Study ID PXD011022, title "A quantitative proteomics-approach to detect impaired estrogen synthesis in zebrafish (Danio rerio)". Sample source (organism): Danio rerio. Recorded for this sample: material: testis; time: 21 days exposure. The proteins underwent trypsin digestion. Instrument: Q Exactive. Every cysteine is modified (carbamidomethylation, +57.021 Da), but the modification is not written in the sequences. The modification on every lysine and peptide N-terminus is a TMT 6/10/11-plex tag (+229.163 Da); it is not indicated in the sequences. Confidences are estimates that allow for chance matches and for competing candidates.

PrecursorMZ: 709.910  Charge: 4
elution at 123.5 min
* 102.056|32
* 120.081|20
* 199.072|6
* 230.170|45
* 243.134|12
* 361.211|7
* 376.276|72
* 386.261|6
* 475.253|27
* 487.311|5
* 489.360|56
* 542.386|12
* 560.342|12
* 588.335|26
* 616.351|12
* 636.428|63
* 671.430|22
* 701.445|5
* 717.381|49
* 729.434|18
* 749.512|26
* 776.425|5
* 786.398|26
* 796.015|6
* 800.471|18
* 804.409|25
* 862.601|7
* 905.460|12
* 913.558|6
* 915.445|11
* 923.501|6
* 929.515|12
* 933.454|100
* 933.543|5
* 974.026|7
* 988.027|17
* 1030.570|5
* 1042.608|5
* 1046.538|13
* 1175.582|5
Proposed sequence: MNLESEIEALKEELIFLK
Chance of being right: 0.99
Mods: only the fixed ones
Molecular formula: C121[13C]12H221N24[15N]3O37S
Theoretical neutral mass: 2835.6276 Da
Intensity explained: 90%
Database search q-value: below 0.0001
Observed mass: 2835.611 Da
Residues the ladder does not order: L10-E12
Interpreted peaks: 376.276 [y1+] | 489.360 [y2+] | 636.428 [y3+] | 749.512 [y4+] | 862.601 [y5+] | 796.015 [y9++] | 361.211 [b1+] | 475.253 [b2+] | 588.335 [b3+] | 717.381 [b4+] | 804.409 [b5+] | 933.454 [b6+] | 1046.538 [b7+] | 1175.582 [b8+] | 923.501 [b12++] | 988.027 [b13++] | 786.398 [b5-H2O+] | 915.445 [b6-H2O+] | 560.342 [a3+] | 905.460 [a6+] | 243.134 [LE internal] | 487.311 [KE internal] | 542.386 [ALK internal] | 616.351 [KEE internal] | 671.430 [EALK internal] | 729.434 [LKEE internal] | 102.056 [imm(E)] | 120.081 [imm(F)] | 230.170 [tag ion]